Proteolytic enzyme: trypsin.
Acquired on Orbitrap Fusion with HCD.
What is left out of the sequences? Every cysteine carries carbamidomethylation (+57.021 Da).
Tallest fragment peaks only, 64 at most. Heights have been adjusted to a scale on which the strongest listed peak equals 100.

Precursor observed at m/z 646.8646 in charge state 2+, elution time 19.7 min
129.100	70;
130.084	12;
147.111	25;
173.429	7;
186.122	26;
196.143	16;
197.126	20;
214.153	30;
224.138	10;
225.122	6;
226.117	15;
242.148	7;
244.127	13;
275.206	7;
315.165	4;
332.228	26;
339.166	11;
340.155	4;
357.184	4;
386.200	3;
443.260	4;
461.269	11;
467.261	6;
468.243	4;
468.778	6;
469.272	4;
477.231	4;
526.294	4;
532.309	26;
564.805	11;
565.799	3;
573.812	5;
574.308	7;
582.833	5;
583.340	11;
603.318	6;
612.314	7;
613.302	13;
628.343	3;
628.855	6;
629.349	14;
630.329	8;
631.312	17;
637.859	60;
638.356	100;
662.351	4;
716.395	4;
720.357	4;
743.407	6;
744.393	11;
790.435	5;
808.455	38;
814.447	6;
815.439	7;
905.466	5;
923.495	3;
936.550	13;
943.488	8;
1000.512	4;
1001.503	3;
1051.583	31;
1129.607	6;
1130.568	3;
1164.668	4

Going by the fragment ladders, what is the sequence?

Converting the precursor at m/z 646.8646 (2+) to neutral mass gives 1291.715 Da.

y ladder, starting at 19.018 for water plus a proton, read from the C-terminus:
y1 147.111: +128.093 = K
y2 275.206: +128.095 = K
y3 332.228: +57.022 = G
y4 461.269: +129.041 = E
y5 532.309: +71.040 = A
y7 808.455: +276.146 = a gap consistent with L/I + Y
y8 936.550: +128.095 = K
y9 1051.583: +115.033 = D
y10 1164.668: +113.085 = L/I
Delta (MH+ - last y): 128.05 = Q

Reading from the N-terminal end, the b series starts at a proton (1.007):
b2 242.148: +241.141 = a gap consistent with L/I + Q
b3 357.184: +115.036 = D

From these steps alone: QLDK<gap 276.146>AEGKK. L stands for leucine or isoleucine, which have the same mass.

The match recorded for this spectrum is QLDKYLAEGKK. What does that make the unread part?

- YL: calculated 276.147, observed 276.146
Peptide mass: 1291.714 Da (calculated).

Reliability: very high, 99%
Fragment assignments:
147.111,y(1)+ +K
275.206,y(2)+ +K
332.228,y(3)+ +G
461.269,y(4)+ +E
532.309,y(5)+ +A
808.455,y(7)+ +YL
936.550,y(8)+ +K
468.778,y(8)++
1051.583,y(9)+ +D
526.294,y(9)++
1164.668,y(10)+ +L
582.833,y(10)++
242.148,b(2)+ +QL
357.184,b(3)+ +D
573.812,b(10)++
130.084,y(1)-NH3+
443.260,y(4)-H2O+
790.435,y(7)-H2O+
224.138,b(2)-H2O+
225.122,b(2)-NH3+
339.166,b(3)-H2O+
340.155,b(3)-NH3+
467.261,b(4)-H2O+
468.243,b(4)-NH3+
630.329,b(5)-H2O+
631.312,b(5)-NH3+
743.407,b(6)-H2O+
744.393,b(6)-NH3+
814.447,b(7)-H2O+
815.439,b(7)-NH3+
943.488,b(8)-H2O+
1000.512,b(9)-H2O+
1001.503,b(9)-NH3+
1129.607,b(10)-NH3+
564.805,b(10)-H2O++
214.153,a(2)+
637.859,precursor-H2O++
638.356,precursor-NH3++
186.122,int GK
244.127,int DK
315.165,int EGK
386.200,int AEGK
477.231,int YLAE